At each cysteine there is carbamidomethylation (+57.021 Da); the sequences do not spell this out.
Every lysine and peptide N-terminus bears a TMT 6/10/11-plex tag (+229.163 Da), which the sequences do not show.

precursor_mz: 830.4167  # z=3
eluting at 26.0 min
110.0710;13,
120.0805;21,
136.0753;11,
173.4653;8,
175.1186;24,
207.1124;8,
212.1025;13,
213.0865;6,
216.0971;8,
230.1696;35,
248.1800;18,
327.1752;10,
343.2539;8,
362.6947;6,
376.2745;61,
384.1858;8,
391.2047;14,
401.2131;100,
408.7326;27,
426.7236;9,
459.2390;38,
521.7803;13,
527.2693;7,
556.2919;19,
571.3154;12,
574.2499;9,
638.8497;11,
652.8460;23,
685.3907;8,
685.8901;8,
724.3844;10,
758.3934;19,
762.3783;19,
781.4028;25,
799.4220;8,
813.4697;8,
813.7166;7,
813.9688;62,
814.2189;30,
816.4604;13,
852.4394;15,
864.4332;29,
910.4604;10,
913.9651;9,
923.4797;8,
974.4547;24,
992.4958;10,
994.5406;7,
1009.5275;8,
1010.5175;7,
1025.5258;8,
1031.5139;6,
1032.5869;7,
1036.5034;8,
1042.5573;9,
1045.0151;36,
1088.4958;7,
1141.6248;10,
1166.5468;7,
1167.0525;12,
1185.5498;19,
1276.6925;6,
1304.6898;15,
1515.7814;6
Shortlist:
1. MALRDPEVYPNPDVFDPER - very high
Mods: only the fixed ones
Calculated monoisotopic mass: 2488.2259 Da
Bond coverage: 10 of 18
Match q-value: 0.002
Source protein: sterol 22-desaturase (CTHT_0029760, G0S8G1)
Residues: 443-461
Taxon: Chaetomium thermophilum
Measured neutral mass: 2488.228 Da
Specificity: one end was not made by the enzyme
Matched peaks:
y1+ 175.1186
y3+ 401.2131
y6+ 762.3783
y8+ 974.4547
y9+ 1088.4958
y10+ 1185.5498
b5+ 816.4604
b5++ 408.7326
b7+ 1042.5573
b7++ 521.7803
b8+ 1141.6248
b8++ 571.3154
b9+ 1304.6898
b9++ 652.8460
b11+ 1515.7814
b11++ 758.3934
b13++ 864.4332
b14++ 913.9651
b16++ 1045.0151
y3-NH3+ 384.1858
b7-NH3+ 1025.5258
b16-NH3++ 1036.5034
a9+ 1276.6925
int. PN 212.1025
int. DP 213.0865
int. PDVFD 574.2499
immonium F 120.0805
immonium Y 136.0753
intact tag 230.1696

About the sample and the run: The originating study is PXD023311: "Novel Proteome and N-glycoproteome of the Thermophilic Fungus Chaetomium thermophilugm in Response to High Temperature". Sample organism: Thermochaetoides thermophila. The peptides result from digestion with trypsin. Instrument used: Q Exactive Plus. Fragmentation used: HCD.